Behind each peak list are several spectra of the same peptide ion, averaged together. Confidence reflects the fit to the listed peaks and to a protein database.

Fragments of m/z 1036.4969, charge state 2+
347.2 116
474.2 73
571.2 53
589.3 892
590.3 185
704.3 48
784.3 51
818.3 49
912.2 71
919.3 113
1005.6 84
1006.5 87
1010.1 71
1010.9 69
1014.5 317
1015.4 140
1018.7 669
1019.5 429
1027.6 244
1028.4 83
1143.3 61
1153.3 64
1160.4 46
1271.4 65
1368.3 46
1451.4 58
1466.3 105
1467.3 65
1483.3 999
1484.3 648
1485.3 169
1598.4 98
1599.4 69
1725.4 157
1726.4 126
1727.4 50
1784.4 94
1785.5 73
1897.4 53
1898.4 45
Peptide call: MRGEFYQQLTNDLETAR - 99%
Molecular formula: C88H138N26O30S
Theoretical neutral mass: 2070.9793 Da
Matched intensity: 67%
Order taken from the database: M1-R2, G3-E4, Q8-L9, L13-E14, T15-R17
Explained peaks: y3 (347.2), b4 (474.2), y5-H2O (571.2), y5 (589.3), y5 M+1 (590.3), y6 (704.3), b6 (784.3), y7 (818.3), b7 (912.2), y8 (919.3), precursor-H2O²⁺ (1027.6), y10-NH3 (1143.3), b9 (1153.3), y10 (1160.4), y11-NH3 (1271.4), b11 (1368.3), y12 (1451.4), b12-NH3 (1466.3), b12-NH3 M+1 (1467.3), b12 (1483.3), b12 M+1 (1484.3), y13 (1598.4), y13 M+1 (1599.4), b14 (1725.4), b14 M+1 (1726.4), y15 (1784.4), y15 M+1 (1785.5)

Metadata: The material is from Escherichia coli. The experiment used CID for fragmentation. The fragment scans are low resolution (about ±0.5 m/z).